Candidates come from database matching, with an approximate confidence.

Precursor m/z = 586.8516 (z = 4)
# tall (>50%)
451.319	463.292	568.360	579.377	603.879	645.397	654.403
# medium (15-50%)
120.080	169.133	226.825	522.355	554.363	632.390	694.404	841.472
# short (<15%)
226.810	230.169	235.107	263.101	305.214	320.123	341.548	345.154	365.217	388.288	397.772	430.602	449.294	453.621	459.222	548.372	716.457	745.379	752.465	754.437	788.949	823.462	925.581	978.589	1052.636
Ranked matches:
  [+304.2071]-K[+304.2071]GMPIATPVFDGAK[+304.2071] | 0.99
Molecular formula: C89[13C]21H181N19[15N]6O27S; Calculated monoisotopic mass: 2343.3806 Da; Precursor mass error: -1.4 ppm; Matched intensity: 79%; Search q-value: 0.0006; Precursor neutral mass: 2343.377 Da; Stretches of unproven order: K1-G2, P4-I5, P8-V9
Annotation:
mz,ion
120.080,imm F
235.107,FD-CO internal
263.101,FD internal
305.214,whole tag
320.123,FDG internal
397.772,b2 2+
451.319,y1
459.222,PVFD internal
463.292,b3 2+
522.355,y2
568.360,b5 2+
579.377,y3
603.879,b6 2+
645.397,b7-H2O 2+
654.403,b7 2+
694.404,y4
752.465,b9 2+
823.462,y5-H2O
841.472,y5
925.581,b3

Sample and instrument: Cleavage enzyme: trypsin. These spectra were measured on Orbitrap Fusion Lumos.